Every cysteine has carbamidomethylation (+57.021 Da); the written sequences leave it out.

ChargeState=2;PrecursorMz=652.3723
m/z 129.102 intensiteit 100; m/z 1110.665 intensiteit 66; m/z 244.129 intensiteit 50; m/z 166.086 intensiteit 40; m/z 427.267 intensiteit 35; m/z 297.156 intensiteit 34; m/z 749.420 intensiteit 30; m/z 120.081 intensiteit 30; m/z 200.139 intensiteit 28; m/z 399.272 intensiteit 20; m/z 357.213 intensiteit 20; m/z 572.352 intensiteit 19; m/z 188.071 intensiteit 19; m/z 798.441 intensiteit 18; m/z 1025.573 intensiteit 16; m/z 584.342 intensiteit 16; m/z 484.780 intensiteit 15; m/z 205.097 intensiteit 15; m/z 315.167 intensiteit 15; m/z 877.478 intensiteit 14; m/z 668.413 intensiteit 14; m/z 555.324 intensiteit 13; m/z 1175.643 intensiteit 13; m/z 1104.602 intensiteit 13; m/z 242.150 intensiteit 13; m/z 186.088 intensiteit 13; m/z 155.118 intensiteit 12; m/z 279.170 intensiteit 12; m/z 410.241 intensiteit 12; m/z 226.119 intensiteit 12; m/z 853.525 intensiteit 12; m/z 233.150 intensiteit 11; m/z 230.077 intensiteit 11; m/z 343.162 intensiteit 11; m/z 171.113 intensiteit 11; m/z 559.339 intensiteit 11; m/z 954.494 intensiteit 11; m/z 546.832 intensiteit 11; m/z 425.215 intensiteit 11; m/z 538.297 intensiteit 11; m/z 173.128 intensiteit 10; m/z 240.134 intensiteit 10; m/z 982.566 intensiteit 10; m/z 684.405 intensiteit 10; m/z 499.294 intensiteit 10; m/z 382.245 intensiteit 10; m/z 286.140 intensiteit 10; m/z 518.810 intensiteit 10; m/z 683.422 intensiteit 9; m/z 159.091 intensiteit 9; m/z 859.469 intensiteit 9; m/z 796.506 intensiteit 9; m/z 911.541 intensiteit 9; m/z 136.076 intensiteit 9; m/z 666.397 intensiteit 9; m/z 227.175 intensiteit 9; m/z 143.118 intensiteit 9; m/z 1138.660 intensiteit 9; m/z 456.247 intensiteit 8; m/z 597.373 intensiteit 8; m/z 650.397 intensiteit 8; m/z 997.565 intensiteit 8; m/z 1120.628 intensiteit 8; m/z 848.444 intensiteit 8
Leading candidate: KANIQKLGDGLF (99%)
PTMs: none
Mass error: +0.4 ppm
Explained intensity: 47%
Bond coverage: 10 of 11
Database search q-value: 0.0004
Precursor neutral mass: 1302.730 Da
Specificity: one end was not made by the enzyme
Marked peaks:
mz,ion
120.081,imm F
166.086,y1
200.139,b2
230.077,internal GDG
279.170,y2
286.140,internal LGD
297.156,b3-NH3
343.162,internal LGDG
399.272,a4
410.241,b4-NH3
427.267,b4
484.780,b9++
538.297,b5-NH3
555.324,b5
666.397,b6-NH3
683.422,b6
749.420,y7
796.506,b7
853.525,b8
859.469,y8-H2O
877.478,y8
1025.573,b10
1104.602,y10
1110.665,a11
1138.660,b11
1175.643,y11

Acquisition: The origin of the sample is Caenorhabditis elegans. Sample conditions: strain: syp-4::ha(ie29); gfp::cosa-1(meIs8); genotype: HA-tagged SYP-4, GFP-tagged COSA-1; material: meiotic nuclei from germline; time: young adult (48 hours after L1); medium: peptone-enriched nematode growth medium with E. coli OP50; treatment: bait: anti-HA antibody (SYP-4::HA); extract: anti-HA immunoprecipitation, in-gel digestion. For digestion, chymotrypsin was used.